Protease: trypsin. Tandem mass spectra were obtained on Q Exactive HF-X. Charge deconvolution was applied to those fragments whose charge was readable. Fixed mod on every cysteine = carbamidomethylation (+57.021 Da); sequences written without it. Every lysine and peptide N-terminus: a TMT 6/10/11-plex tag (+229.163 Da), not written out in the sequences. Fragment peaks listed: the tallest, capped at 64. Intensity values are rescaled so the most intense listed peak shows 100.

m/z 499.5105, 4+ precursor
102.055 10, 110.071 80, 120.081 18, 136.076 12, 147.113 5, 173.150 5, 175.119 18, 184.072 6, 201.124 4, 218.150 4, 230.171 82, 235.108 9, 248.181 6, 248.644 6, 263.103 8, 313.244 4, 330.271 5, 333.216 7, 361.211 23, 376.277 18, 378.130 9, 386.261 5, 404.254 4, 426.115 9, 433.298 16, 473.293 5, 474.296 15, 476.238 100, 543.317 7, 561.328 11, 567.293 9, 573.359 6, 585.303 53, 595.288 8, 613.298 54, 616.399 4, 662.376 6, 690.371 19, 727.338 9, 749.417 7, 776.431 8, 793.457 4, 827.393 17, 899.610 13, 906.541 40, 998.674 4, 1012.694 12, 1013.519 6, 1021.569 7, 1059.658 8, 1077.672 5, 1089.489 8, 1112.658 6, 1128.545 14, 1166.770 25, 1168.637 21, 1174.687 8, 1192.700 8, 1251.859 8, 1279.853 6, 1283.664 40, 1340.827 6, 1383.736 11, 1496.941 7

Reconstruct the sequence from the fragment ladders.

In neutral form, the 4+ precursor at m/z 499.5105 has a mass of 1994.013 Da.

The y series is read from the C-terminus and starts from water plus a proton (19.018):
y1 175.119: +156.101 = R
y 793.457: +618.338 = an unassigned stretch
y 906.541: +113.084 = L/I
y 1021.569: +115.028 = D
y 1168.637: +147.068 = F
y 1283.664: +115.027 = D
MH+ exceeds the last y ion by 711.36, corresponding to an unassigned stretch

Start at 1.007 (a proton) and follow the b series from the N-terminus:
b1 361.211: +360.204 = M with the terminal +229.16
b2 476.238: +115.027 = D
b3 613.298: +137.060 = H
b5 827.393: +214.095 = a gap (could be D + V, in either order)
b7 1089.489: +262.096 = a gap (could be D + F, or M + M, in either order)

Across the two ladders, b 613.298 to the complement of y 1283.664: 99.07 = V

These singly charged ions give only part of the sequence: MDHVDFDL[618.338 Da]R. Each L may be isoleucine.

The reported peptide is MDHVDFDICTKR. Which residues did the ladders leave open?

618.338 = C[Carbamidomethyl]TK[TMT6plex] (calculated 618.336)
Calculated mass 1994.012 Da; observed 1994.013 Da.

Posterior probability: 0.99
Peak labels: 110.07: imm H | 120.08: imm F | 175.12: y1 | 230.17: whole tag | 235.11: int DF-CO | 263.10: int DF | 333.22: a1 | 361.21: b1 | 378.13: int DFD | 476.24: b2 | 585.30: a3 | 595.29: b3-H2O | 613.30: b3 | 616.40: y3-NH3 | 776.43: y4-NH3 | 793.46: y4 | 827.39: b5 | 906.54: y5 | 1021.57: y6 | 1089.49: b7 | 1168.64: y7 | 1283.66: y8